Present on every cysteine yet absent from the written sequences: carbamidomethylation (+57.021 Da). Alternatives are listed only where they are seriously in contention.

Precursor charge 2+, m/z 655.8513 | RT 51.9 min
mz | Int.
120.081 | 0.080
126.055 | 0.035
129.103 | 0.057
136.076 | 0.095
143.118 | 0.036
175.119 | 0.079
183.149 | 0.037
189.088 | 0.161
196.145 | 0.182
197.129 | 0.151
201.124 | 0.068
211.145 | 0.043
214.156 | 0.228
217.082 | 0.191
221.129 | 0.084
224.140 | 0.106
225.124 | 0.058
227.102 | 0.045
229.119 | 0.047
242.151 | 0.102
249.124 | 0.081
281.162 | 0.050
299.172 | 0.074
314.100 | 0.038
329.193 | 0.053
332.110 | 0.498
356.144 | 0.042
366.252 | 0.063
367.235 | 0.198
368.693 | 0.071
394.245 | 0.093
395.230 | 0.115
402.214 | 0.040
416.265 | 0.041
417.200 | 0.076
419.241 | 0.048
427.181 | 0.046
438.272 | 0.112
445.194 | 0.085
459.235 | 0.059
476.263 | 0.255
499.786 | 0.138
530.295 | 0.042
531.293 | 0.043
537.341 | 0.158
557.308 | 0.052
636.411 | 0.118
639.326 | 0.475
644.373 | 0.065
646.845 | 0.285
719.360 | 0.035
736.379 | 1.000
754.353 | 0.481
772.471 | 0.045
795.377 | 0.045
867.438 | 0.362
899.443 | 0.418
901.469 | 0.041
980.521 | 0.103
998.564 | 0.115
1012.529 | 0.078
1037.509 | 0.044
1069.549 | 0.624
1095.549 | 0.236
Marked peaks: 120.081 = immonium F, 136.076 = immonium Y, 175.119 = y1+, 214.156 = a2+, 224.140 = b2-H2O+, 225.124 = b2-NH3+, 242.151 = b2+, 281.162 = b3-H2O+, 299.172 = b3+, 329.193 = y3+, 368.693 = y6++, 394.245 = b4-H2O+, 395.230 = b4-NH3+, 459.235 = y4-NH3+, 476.263 = y4+, 557.308 = b5-H2O+, 639.326 = y5+, 646.845 = precursor-H2O++, 736.379 = y6+, 899.443 = y7+, 1012.529 = y8+, 1069.549 = y9+
Candidates:
#1 QLGLYPYFGPR - very strong
Calculated monoisotopic mass: 1309.6819 Da; Backbone bonds with an ion: 8 of 10; Source protein: Hyaluronidase-3 (HYAL3, O43820); Position in protein: 77-87; Observed mass: 1309.688 Da; Order not fixed by the main ion series: Q1-L2, G9-P10

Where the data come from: Organism(s): Homo sapiens. Frag. method: HCD.